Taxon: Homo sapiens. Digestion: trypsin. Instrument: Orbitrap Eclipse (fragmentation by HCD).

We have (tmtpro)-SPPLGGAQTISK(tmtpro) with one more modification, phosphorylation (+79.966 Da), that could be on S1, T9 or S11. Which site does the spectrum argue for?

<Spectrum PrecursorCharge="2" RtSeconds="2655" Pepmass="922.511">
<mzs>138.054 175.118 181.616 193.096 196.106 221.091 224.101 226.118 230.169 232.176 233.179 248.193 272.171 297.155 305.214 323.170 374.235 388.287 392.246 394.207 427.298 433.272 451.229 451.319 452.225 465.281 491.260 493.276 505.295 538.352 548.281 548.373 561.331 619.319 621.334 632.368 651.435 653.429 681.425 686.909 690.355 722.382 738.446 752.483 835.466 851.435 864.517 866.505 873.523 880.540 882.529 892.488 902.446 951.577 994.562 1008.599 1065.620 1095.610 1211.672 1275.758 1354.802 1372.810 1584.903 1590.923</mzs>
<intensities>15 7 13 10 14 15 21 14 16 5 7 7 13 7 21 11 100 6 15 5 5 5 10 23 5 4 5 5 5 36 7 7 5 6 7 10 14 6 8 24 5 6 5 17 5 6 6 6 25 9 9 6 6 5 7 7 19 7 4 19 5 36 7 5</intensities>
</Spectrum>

The modification is placed on S1, which gives (tmtpro)-S(ph)PPLGGAQTISK(tmtpro). With the modification on S1 there is a fit to y11^2 at 686.909, y8 at 1065.620 and y11 at 1372.810; with it on T9 there is not. The site that agrees with y2 at 538.352, y11^2 at 686.909 and y11 at 1372.810 is S1 and not S11.

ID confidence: 99%
Fragment matches: 1372.81 -> y11, 538.35 -> y2, 873.52 -> precursor-H3PO4^2, 686.91 -> y11^2, 451.32 -> y1, 305.21 -> whole tag, 1065.62 -> y8, 1275.76 -> y10, 752.48 -> y4, 651.44 -> y3, 880.54 -> y5, 681.43 -> b4-H3PO4, 1095.61 -> b9-H3PO4, 1008.60 -> y7, 994.56 -> b8-H3PO4, 866.51 -> b7-H3PO4, 951.58 -> y6, 1354.80 -> y11-H2O, 493.28 -> PPLGGA internal, 738.45 -> b5-H3PO4